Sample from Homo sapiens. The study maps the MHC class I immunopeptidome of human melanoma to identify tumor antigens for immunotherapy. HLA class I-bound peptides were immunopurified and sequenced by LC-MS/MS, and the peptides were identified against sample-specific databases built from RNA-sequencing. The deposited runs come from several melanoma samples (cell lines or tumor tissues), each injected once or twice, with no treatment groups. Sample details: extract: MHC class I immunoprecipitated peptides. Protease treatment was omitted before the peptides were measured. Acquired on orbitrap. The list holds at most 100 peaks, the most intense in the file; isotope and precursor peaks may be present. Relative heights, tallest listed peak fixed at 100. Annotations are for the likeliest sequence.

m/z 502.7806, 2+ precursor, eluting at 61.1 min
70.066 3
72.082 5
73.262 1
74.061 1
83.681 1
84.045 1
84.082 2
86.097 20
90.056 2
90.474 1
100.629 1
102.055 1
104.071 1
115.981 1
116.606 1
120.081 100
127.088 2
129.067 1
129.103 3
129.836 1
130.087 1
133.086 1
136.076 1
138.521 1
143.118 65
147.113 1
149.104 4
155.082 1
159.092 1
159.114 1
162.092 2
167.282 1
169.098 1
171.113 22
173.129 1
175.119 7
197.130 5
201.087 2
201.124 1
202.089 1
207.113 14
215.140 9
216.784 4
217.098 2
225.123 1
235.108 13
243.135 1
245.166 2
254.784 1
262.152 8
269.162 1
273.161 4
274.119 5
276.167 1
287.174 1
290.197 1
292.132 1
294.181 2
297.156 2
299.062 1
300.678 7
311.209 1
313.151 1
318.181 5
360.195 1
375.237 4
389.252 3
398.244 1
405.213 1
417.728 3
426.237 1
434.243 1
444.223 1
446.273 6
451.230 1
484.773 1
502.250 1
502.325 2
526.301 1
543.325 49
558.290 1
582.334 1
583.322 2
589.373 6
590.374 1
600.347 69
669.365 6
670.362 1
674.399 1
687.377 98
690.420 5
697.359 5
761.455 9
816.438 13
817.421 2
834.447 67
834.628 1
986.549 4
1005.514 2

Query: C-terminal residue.
R, arginine.

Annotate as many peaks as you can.
175.119 = y1 +R | 262.152 = y2 +S | 375.237 = y3 +I | 446.273 = y4 +A | 543.325 = y5 +P | 600.347 = y6 +G | 300.678 = y6++ | 687.377 = y7 +S | 834.447 = y8 +F | 417.728 = y8++ | 171.113 = b2 +GI | 318.181 = b3 +F | 405.213 = b4 +S | 526.301 = y5-NH3 | 582.334 = y6-H2O | 583.322 = y6-NH3 | 669.365 = y7-H2O | 816.438 = y8-H2O | 817.421 = y8-NH3 | 444.223 = b5-H2O | 143.118 = a2 | 127.088 = int GP-CO | 155.082 = int GP | 169.098 = int PA | 173.129 = int IS-CO | 201.124 = int IS | 207.113 = int FS-CO | 217.098 = int FS-H2O | 235.108 = int FS | 274.119 = int FSG-H2O | 292.132 = int FSG | 313.151 = int SGPA | 70.066 = imm P | 86.097 = imm L/I | 120.081 = imm F | 670.362 = y7-H2O iso1

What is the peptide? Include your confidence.
GIFSGPAISR
Probability correct: 0.99
Not ruled out: none

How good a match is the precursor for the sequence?
m/z (calc) = 502.7798; error = +1.6 ppm.

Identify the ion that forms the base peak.
m/z 120.081 is due to imm F, that is, the immonium ion of phenylalanine.

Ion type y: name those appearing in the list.
y1, y2, y3, y4, y5, y6, y7 and y8.